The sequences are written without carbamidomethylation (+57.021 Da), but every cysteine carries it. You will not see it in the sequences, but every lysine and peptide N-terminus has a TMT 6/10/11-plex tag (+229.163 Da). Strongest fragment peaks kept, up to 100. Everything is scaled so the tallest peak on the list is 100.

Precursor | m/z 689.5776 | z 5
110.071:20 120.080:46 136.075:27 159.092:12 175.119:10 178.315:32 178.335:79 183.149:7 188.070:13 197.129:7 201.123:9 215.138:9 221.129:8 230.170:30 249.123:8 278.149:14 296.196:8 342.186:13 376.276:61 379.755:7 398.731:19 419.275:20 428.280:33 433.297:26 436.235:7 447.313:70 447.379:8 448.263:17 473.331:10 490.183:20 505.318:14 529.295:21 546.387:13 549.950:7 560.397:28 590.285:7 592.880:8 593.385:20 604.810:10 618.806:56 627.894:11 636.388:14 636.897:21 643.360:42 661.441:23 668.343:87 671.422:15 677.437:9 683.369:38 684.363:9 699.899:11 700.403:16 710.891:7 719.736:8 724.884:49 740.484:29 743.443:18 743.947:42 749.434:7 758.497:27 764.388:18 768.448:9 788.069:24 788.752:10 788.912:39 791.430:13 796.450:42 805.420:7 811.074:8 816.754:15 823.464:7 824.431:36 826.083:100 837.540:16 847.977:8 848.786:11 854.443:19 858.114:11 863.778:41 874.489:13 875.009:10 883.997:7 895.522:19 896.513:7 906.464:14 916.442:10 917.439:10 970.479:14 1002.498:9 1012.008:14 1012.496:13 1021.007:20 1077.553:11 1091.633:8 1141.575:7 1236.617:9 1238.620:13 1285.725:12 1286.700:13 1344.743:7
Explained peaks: 376.276 [y1 +K], 447.313 [y2 +A], 560.397 [y3 +L], 661.441 [y4 +T], 758.497 [y5 +P], 379.755 [y5^2], 428.280 [y6^2 +P], 1236.617 [b8], 618.806 [b8^2], 668.343 [b9^2 +V], 724.884 [b10^2 +I], 788.912 [b11^2 +Q], 824.431 [b12^2 +A], 970.479 [b14^2 +YE], 1021.007 [b15^2 +T], 1077.553 [b16^2 +L], 764.388 [b17^3 +H], 788.069 [b18^3 +A], 1238.620 [b19^2 +N], 826.083 [b19^3], 863.778 [b20^3 +L], 740.484 [y5-18], 837.540 [y6-18], 419.275 [y6-18^2], 743.947 [y12-18^2], 1012.008 [b15-18^2], 1012.496 [b15-17^2], 197.129 [TL-18 internal], 215.138 [TL internal], 110.071 [imm H], 120.080 [imm F], 136.075 [imm Y], 230.170 [intact tag]
Likeliest peptide: QRPMFMSEVIQAYETLHANLPPTLAK (high)
Mods: only the fixed ones; Formula: C150[13C]8H253N37[15N]2O42S2; Calculated monoisotopic mass: 3442.8511 Da; Precursor error: +0.2 ppm; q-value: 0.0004; Protein's organism: Homo sapiens; Observed mass: 3442.852 Da

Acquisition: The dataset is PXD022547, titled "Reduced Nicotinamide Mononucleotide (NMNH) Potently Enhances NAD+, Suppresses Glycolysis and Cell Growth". organism=Homo sapiens. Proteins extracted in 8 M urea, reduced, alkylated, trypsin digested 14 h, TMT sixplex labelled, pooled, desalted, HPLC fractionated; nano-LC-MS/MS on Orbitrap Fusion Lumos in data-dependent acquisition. The sample: material: cultured cells. Enzymatic digestion was performed using trypsin. MS/MS on Orbitrap Fusion Lumos, fragmentation by HCD.